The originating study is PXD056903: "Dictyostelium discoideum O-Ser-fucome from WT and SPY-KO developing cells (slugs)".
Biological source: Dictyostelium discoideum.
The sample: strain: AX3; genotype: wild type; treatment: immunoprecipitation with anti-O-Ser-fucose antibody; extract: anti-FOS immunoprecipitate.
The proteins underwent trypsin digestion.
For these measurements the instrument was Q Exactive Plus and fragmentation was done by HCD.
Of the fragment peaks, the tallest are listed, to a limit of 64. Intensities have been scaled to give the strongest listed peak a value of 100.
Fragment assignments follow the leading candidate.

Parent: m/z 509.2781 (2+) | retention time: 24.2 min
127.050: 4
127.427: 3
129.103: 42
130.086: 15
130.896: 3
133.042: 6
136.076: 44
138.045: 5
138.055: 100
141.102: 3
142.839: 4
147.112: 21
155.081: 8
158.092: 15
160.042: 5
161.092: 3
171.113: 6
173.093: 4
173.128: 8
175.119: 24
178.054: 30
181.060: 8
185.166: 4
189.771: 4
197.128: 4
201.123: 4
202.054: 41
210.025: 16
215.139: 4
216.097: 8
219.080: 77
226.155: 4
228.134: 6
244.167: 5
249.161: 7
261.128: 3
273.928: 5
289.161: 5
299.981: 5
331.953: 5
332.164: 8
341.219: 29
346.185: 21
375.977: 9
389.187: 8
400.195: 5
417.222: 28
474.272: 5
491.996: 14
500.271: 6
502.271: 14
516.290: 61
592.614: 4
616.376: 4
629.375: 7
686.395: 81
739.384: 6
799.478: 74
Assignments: 155.081 -> b_2-CH4SO, 158.092 -> y_1-NH3, 171.113 -> int(IG), 175.119 -> y_1, 219.080 -> b_2, 228.134 -> int(VAG), 261.128 -> int(M(+15.99)I), 289.161 -> y_3, 332.164 -> b_3, 341.219 -> int(GIVA), 346.185 -> y_4, 389.187 -> b_4, 400.195 -> y_5-NH3, 417.222 -> y_5, 474.272 -> a_5, 500.271 -> precursor-H2O(2+), 502.271 -> b_5, 516.290 -> y_6, 629.375 -> y_7, 686.395 -> y_8, 799.478 -> y_9
Likeliest peptide: AM(+15.99)IGIVAGGGR (99%)
Modifications: oxidation on M2
Chemical formula: C42H76N14O13S
Share of listed intensity explained: 52%
Cleavages seen: 8 of 10
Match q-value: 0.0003
Protein: Large ribosomal subunit protein uL2 (rpl8, P13023)
Residues: 165-175
Order not fixed by the main ion series: A1-M2